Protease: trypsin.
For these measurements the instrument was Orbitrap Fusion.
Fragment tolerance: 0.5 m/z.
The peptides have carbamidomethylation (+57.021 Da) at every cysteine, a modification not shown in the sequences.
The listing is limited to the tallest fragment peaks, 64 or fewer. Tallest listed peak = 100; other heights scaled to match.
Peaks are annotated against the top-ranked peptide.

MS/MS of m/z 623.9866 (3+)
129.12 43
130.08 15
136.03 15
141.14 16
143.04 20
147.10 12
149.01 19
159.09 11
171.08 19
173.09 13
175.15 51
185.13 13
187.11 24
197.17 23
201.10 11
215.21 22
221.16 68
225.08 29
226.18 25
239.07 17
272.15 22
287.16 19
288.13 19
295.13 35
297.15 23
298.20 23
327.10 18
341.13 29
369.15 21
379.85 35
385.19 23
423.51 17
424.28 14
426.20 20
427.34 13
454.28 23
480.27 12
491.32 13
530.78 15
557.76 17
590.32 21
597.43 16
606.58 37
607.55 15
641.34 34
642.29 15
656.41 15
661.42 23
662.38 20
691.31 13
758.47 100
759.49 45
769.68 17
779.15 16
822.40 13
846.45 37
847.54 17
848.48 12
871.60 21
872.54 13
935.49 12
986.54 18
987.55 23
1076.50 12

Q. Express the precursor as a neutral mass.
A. From (m/z − 1.00728) × 3 we get 1868.938 Da.

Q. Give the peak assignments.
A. y1 (175.15) | y5 (590.32) | y6 (661.42) | y7 (758.47) | y7^2 (379.85) | y9 (986.54) | y10^2 (557.76) | y11^2 (606.58) | b2-18 (297.15) | b3-17 (426.20) | a2 (287.16) | y8 or y15^2 (871.60) | Imm-W (159.09) | y7+i (759.49)

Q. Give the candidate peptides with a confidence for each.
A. QWQTDPKDLPASNITR (very high, 99%)

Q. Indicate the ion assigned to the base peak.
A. m/z 758.47 is due to y7, that is, the last 7 residues (PASNITR), charge 1+.